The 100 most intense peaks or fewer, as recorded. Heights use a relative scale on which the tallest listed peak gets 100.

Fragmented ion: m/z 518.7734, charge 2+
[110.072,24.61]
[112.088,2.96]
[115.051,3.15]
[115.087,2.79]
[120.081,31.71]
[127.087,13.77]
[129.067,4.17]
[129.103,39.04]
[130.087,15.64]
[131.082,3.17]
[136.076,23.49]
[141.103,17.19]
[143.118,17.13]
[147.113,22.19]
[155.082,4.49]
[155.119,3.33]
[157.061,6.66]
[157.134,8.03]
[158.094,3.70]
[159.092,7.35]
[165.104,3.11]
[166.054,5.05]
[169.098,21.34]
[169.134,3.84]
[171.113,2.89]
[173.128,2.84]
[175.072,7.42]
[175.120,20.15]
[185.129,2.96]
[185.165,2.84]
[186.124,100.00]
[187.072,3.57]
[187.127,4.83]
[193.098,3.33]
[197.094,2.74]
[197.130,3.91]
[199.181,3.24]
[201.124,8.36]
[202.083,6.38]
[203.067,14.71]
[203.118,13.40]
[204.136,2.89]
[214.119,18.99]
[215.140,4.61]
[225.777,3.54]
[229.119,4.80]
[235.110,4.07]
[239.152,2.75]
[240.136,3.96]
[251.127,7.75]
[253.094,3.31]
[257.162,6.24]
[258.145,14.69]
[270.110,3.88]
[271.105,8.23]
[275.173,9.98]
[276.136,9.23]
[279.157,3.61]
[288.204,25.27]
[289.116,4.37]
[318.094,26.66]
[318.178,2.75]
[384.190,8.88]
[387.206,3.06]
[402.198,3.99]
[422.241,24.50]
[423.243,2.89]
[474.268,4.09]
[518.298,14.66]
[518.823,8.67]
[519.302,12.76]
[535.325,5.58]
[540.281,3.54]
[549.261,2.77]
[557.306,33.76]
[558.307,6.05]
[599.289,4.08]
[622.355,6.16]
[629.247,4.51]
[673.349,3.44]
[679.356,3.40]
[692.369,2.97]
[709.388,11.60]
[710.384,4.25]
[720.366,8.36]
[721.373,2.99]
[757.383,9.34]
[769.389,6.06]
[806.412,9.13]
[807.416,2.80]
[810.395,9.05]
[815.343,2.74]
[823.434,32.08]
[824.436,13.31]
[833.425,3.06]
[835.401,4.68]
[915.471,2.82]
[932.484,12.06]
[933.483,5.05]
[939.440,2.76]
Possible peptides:
* NVNSSIFQK: 99%
Modified residues: none
Theoretical neutral mass: 1035.5349 Da
Error: -2.6 ppm
Backbone bonds with an ion: 7 of 8
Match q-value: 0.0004
Residues the ladder does not order: N1-V2
Peak annotations: 186.124: a2; 129.103: y1-H2O; 823.434: y7; 120.081: F immonium; 422.241: y3; 147.113: y1; 214.119: b2; 130.087: y1-NH3; 258.145: y2-NH3; 824.436: y7 M+1; 709.388: y6; 275.173: y2; 806.412: y7-NH3; 271.105: int NSS-H2O; 257.162: y2-H2O; 622.355: y5; 535.325: y4; 187.127: a2 M+1; 289.116: int NSS; 402.198: int NSSI; 692.369: y6-NH3; 423.243: y3 M+1; 807.416: y7-NH3 M+1; 197.094: b2-NH3
Likely co-fragmented peptide: SDDYPGDLR, charge 2, m/z 519.23; its peaks: 175.120: y1; 203.067: b2; 288.204: y2; 318.094: b3; 557.306: y5; 720.366: y6; 835.401: y7

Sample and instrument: Proteins were proteolysed with trypsin. Acquired with HCD fragmentation.